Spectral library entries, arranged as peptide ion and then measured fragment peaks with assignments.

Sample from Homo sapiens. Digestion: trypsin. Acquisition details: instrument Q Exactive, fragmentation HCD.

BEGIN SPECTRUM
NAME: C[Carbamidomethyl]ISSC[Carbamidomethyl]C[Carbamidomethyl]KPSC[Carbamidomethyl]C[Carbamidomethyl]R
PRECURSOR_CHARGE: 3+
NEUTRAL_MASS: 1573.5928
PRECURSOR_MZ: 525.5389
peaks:
116.016 = 4
129.102 = 23
133.043 = 45 (a1)
136.075 = 17
155.118 = 5
161.038 = 9
175.119 = 22 (y1)
178.064 = 5
193.097 = 34
201.105 = 4
221.093 = 4
229.100 = 16
237.123 = 10
246.103 = 4
246.127 = 98 (a2)
274.121 = 9 (b2)
289.133 = 11 (int(C[Carbamidomethyl]K))
317.091 = 9
321.068 = 5 (int(C[Carbamidomethyl]C[Carbamidomethyl]))
340.136 = 4 (y5++)
464.197 = 3
469.531 = 3
474.536 = 4
484.193 = 5 (y7++)
489.862 = 3
490.199 = 4
494.197 = 5
503.197 = 4
509.204 = 3
564.215 = 16 (y8++)
570.249 = 4
582.212 = 5 (y4)
607.728 = 13 (y9++)
651.245 = 39 (y10++)
679.264 = 100 (y5)
681.262 = 10
707.787 = 5 (y11++)
807.351 = 9 (y6)
967.392 = 10 (y7)
1127.413 = 4 (y8)
END SPECTRUM
Estimated probability: 99%

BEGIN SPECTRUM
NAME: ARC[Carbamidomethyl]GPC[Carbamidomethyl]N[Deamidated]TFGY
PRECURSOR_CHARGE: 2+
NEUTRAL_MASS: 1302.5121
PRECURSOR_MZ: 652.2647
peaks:
97.170 = 22
120.081 = 87 (F immonium)
133.043 = 14 (C(cam) immonium)
133.061 = 7
136.076 = 45 (Y immonium)
143.117 = 15
165.054 = 8
178.053 = 6
182.081 = 51 (y1)
193.097 = 32
205.096 = 7 (int(FG))
210.007 = 7
210.025 = 100
211.119 = 6 (b2-NH3)
214.020 = 17
221.128 = 15
239.102 = 64 (y2)
244.092 = 6
290.018 = 17
351.642 = 7 (b6++)
366.017 = 64
386.168 = 6 (y3)
414.988 = 6
451.175 = 6
459.681 = 8 (b8++)
460.181 = 15
611.982 = 6
695.312 = 19
702.280 = 9 (b6)
817.304 = 28 (b7)
874.325 = 7
900.344 = 16 (b8-H2O)
908.422 = 21
918.357 = 26 (b8)
920.363 = 8
943.494 = 17
1037.427 = 17 (a9)
1038.413 = 6
1065.422 = 20 (b9)
1122.439 = 17 (b10)
END SPECTRUM
Estimated probability: 99%

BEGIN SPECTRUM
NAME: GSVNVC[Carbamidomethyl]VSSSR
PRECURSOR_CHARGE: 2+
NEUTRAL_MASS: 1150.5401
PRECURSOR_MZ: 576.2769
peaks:
84.045 = 27
84.081 = 27
86.097 = 20
97.171 = 61
98.060 = 20
102.055 = 23
110.072 = 24
129.102 = 56
133.043 = 72 (C(cam) immonium)
136.076 = 59
147.076 = 29
161.092 = 30
169.133 = 31
175.119 = 65 (y1)
179.048 = 17
186.123 = 20
187.144 = 53
189.087 = 17
197.128 = 25
214.119 = 15
232.140 = 17
262.150 = 17 (y2)
354.967 = 21
355.070 = 62
436.215 = 21 (y4)
482.709 = 24
494.100 = 23
535.286 = 17 (y5)
539.605 = 61
591.180 = 15
655.213 = 21
655.940 = 15
656.799 = 18
695.312 = 100 (y6)
705.323 = 23
768.293 = 69
794.382 = 18 (y7)
908.420 = 57 (y8)
940.988 = 15
964.415 = 19
END SPECTRUM
Estimated probability: 99%